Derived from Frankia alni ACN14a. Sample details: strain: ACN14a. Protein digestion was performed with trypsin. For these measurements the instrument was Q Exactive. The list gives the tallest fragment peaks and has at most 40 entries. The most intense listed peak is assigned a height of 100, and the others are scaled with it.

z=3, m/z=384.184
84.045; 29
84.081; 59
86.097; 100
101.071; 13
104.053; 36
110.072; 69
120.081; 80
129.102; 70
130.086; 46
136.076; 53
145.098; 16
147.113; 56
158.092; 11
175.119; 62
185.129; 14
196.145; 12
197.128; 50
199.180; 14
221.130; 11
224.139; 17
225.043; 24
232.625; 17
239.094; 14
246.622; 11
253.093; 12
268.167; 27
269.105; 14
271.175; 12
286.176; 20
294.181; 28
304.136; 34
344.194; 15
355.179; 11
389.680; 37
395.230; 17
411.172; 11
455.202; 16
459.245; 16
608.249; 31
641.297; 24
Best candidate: QLMHDMTFK (99%)
Elemental formula: C50H79N13O14S2
Theoretical neutral mass: 1149.5311 Da
From protein: ABC transporter ATP-binding protein (FRAAL1581, Q0RQD9)
Protein positions: 287-295
Taxon: Frankia alni
Marked peaks:
ion	m/z
immonium Q-NH3	84.045
immonium K-NH3	84.081
immonium L/I	86.097
a1+	101.071
immonium M	104.053
immonium H	110.072
immonium F	120.081
y1-H2O+	129.102
y1-NH3+	130.086
y1+	147.113
b2-H2O+	224.139
b4-H2O++	246.622
HD internal	253.093
MH internal	269.105
y2+	294.181
b5-H2O++	304.136
b3-H2O+	355.179
y6++	389.680
y3+	395.230
y7++	455.202
b5-NH3+	608.249
y5+	641.297